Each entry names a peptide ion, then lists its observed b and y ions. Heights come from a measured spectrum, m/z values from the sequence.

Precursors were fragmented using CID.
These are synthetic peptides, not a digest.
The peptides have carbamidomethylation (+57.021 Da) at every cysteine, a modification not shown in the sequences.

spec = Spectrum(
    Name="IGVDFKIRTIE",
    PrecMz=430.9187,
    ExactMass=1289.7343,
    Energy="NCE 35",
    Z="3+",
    mzs=np.array([171.113, 380.240, 385.208, 453.774, 511.287, 515.806, 560.822, 572.348, 589.332, 631.377]),
    intensities=np.array([20, 20, 160, 440, 30, 20, 140, 40, 999, 30]),
    assignment=["b2", "y6++", "b4", "y7++", "y8++", "b9++", "y9++", "b10++", "y10++", "y5"]
)

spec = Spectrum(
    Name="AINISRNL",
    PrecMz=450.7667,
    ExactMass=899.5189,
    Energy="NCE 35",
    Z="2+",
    mzs=np.array([132.102, 185.128, 245.143, 246.145, 299.171, 328.198, 358.706, 385.219, 402.246, 412.255, 415.248, 489.278, 499.287, 602.362, 655.389, 716.405, 769.432]),
    intensities=np.array([30, 290, 20, 100, 300, 20, 330, 569, 160, 380, 60, 949, 80, 320, 220, 999, 170]),
    assignment=["y1", "b2", "y4++", "y2", "b3", "b6++", "y6++", "b7++", "y3", "b4", "y7++", "y4", "b5", "y5", "b6", "y6", "b7"]
)

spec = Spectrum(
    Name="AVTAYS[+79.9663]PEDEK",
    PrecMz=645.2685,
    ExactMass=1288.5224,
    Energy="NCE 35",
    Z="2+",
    mzs=np.array([272.160, 276.155, 309.142, 343.198, 391.182, 474.173, 506.261, 509.692, 520.225, 560.216, 609.750, 617.278, 770.312, 784.276, 899.355, 947.339, 1014.382, 1018.377, 1119.424, 1143.424]),
    intensities=np.array([60, 90, 10, 90, 50, 60, 120, 20, 270, 999, 70, 320, 90, 290, 40, 290, 130, 140, 210, 40]),
    assignment=["b3", "y2", "y5++", "b4", "y3", "y7++", "b5", "y8++", "y4", "y9++", "y10++", "y5", "b7", "y6", "b8", "y7", "b9", "y8", "y9", "b10"]
)

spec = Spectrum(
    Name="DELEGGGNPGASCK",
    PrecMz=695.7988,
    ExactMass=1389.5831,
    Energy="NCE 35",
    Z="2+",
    mzs=np.array([245.077, 307.143, 358.161, 394.175, 395.679, 452.701, 465.213, 487.203, 517.222, 522.234, 544.225, 573.764, 601.246, 619.287, 638.285, 658.268, 733.330, 772.311, 790.351, 847.373, 869.364, 904.394, 926.385, 997.422, 1033.437, 1084.454, 1146.521, 1244.485]),
    intensities=np.array([150, 60, 160, 210, 30, 10, 50, 240, 60, 40, 60, 500, 100, 989, 40, 60, 130, 430, 190, 260, 20, 999, 30, 160, 370, 60, 40, 40]),
    assignment=["b2", "y2", "b3", "y3", "y8++", "y10++", "y4", "b4", "y11++", "y5", "b5", "y12++", "b6", "y6", "y13++", "b7", "y7", "b8", "y8", "y9", "b9", "y10", "b10", "b11", "y11", "b12", "y12", "b13"]
)

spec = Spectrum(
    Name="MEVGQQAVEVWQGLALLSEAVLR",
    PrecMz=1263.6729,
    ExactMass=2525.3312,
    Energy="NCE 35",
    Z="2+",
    mzs=np.array([360.159, 387.271, 458.309, 545.239, 571.351, 587.351, 635.380, 673.297, 674.383, 728.420, 744.334, 777.954, 787.467, 842.475, 843.403, 892.009, 900.551, 927.528, 971.588, 972.445, 991.557, 1055.586, 1071.514, 1084.672, 1133.631, 1141.694, 1198.153, 1269.753, 1385.652, 1442.673, 1455.832, 1554.900, 1555.757, 1626.794, 1683.943, 1739.879, 1783.011, 1852.963, 1854.048, 1939.995, 1982.107]),
    intensities=np.array([10, 40, 70, 40, 10, 80, 40, 60, 340, 40, 70, 30, 320, 40, 130, 30, 410, 30, 460, 300, 20, 50, 380, 120, 140, 719, 20, 120, 140, 50, 999, 330, 370, 140, 480, 110, 190, 180, 260, 30, 50]),
    assignment=["b3", "y3", "y4", "b5", "y11++", "y5", "y12++", "b6", "y6", "y13++", "b7", "y14++", "y7", "y15++", "b8", "y16++", "y8", "y17++", "y9", "b9", "y18++", "y19++", "b10", "y10", "y21++", "y11", "y22++", "y12", "b12", "b13", "y13", "y14", "b14", "b15", "y15", "b16", "y16", "b17", "y17", "b18", "y18"]
)

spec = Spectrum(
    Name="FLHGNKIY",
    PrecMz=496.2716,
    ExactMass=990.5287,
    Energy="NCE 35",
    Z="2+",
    mzs=np.array([182.081, 261.160, 295.165, 349.193, 366.195, 398.219, 405.735, 423.260, 455.240, 537.303, 569.283, 594.325, 697.378, 731.383, 810.462]),
    intensities=np.array([120, 50, 70, 40, 999, 170, 639, 70, 80, 10, 20, 180, 170, 160, 150]),
    assignment=["y1", "b2", "y2", "b6++", "y6++", "b3", "b7++", "y3", "b4", "y4", "b5", "y5", "b6", "y6", "b7"]
)

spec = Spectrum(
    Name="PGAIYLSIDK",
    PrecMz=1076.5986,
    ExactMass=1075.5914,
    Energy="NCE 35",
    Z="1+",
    mzs=np.array([339.203, 375.224, 462.256, 502.266, 575.340, 615.350, 702.382, 738.403, 815.466, 851.487, 922.524, 930.493, 979.546]),
    intensities=np.array([140, 20, 210, 509, 290, 609, 330, 519, 110, 120, 110, 999, 80]),
    assignment=["b4", "y3", "y4", "b5", "y5", "b6", "b7", "y6", "b8", "y7", "y8", "b9", "y9"]
)

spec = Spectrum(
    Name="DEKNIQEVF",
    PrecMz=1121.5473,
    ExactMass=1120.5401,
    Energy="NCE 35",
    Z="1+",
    mzs=np.array([373.172, 487.215, 522.256, 600.299, 728.357, 857.400, 877.478, 956.468, 1006.520]),
    intensities=np.array([20, 60, 10, 180, 110, 250, 140, 999, 270]),
    assignment=["b3", "b4", "y4", "b5", "b6", "b7", "y7", "b8", "y8"]
)

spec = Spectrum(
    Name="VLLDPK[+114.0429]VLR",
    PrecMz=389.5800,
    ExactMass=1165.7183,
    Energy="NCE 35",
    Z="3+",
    mzs=np.array([175.119, 213.160, 288.203, 326.244, 363.735, 421.248, 440.269, 441.271, 477.790, 534.332, 726.462]),
    intensities=np.array([30, 120, 30, 10, 999, 30, 10, 230, 539, 60, 10]),
    assignment=["y1", "b2", "y2", "b3", "y5++", "y6++", "b7++", "b4", "y7++", "y8++", "y5"]
)

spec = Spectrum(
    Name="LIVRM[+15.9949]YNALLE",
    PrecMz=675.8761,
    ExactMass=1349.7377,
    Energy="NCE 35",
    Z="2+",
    mzs=np.array([227.175, 261.145, 374.229, 445.266, 482.345, 489.266, 545.807, 559.309, 562.792, 602.350, 619.334, 629.380, 792.444, 906.487, 977.524, 1025.508, 1090.608, 1124.577, 1203.692]),
    intensities=np.array([20, 130, 30, 20, 230, 140, 789, 20, 60, 999, 30, 50, 20, 60, 170, 10, 470, 20, 20]),
    assignment=["b2", "y2", "y3", "y4", "b4", "b8++", "b9++", "y5", "y9++", "b10++", "y10++", "b5", "b6", "b7", "b8", "y8", "b9", "y9", "b10"]
)

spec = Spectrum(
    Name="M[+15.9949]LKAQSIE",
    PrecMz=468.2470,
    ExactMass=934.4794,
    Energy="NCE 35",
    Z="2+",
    mzs=np.array([148.060, 261.145, 338.187, 348.177, 389.222, 394.729, 460.259, 547.272, 588.317, 675.349, 788.433]),
    intensities=np.array([280, 140, 60, 80, 40, 420, 340, 40, 170, 470, 999]),
    assignment=["y1", "y2", "y6++", "y3", "b3", "y7++", "b4", "y5", "b5", "b6", "b7"]
)

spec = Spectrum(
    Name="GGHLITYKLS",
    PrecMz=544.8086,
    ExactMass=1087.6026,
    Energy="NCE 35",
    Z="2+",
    mzs=np.array([219.134, 252.109, 347.229, 365.193, 435.745, 478.277, 487.787, 492.287, 510.292, 516.298, 579.325, 611.340, 724.424, 742.388, 837.508, 870.483, 983.567]),
    intensities=np.array([70, 150, 50, 190, 150, 410, 270, 999, 60, 130, 70, 190, 330, 160, 90, 150, 10]),
    assignment=["y2", "b3", "y3", "b4", "b8++", "b5", "y8++", "b9++", "y4", "y9++", "b6", "y5", "y6", "b7", "y7", "b8", "b9"]
)